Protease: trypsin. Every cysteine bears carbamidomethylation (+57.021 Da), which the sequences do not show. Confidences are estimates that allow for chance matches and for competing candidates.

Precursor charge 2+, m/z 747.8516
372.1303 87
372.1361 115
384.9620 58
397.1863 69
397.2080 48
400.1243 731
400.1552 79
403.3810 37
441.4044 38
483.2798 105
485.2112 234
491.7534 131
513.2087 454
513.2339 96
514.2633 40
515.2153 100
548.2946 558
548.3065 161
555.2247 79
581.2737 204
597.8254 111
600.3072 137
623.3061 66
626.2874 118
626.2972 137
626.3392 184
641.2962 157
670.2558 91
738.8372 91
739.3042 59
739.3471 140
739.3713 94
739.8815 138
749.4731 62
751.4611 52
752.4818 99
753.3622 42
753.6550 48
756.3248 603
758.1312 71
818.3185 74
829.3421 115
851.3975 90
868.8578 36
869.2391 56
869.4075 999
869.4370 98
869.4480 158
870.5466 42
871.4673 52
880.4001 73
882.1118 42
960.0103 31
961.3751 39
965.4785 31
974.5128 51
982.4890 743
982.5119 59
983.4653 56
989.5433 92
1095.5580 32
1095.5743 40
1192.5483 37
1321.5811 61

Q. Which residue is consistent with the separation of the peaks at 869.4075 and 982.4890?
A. Here the gap is 113.0815, a match for leucine or isoleucine (L/I) with its residue mass of 113.0841.

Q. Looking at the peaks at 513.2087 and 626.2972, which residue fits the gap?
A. The gap is 113.0885, which matches leucine or isoleucine (L/I), residue mass 113.0841.

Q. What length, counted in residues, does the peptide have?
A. The peptide is 12 residues long.

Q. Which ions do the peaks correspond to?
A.
ion	m/z
y5	641.2962
y6 +D	756.3248
y7 +L	869.4075
y8 +I	982.4890
y8(2+)	491.7534
y9 +I	1095.5743
y9(2+)	548.2946
y10(2+) +V	597.8254
y11(2+) +G	626.3392
b3 +Y(ph)GV	400.1243
b4 +I	513.2087
b5 +I	626.2972
b6 +L	739.3713
y6-17	739.3042
y7-18	851.3975
y8-17	965.4785
a3	372.1303
a4	485.2112
prec-18(2+)	738.8372
prec-17(2+)	739.3471

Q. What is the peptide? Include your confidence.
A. Y(ph)GVIILDEAHER [high]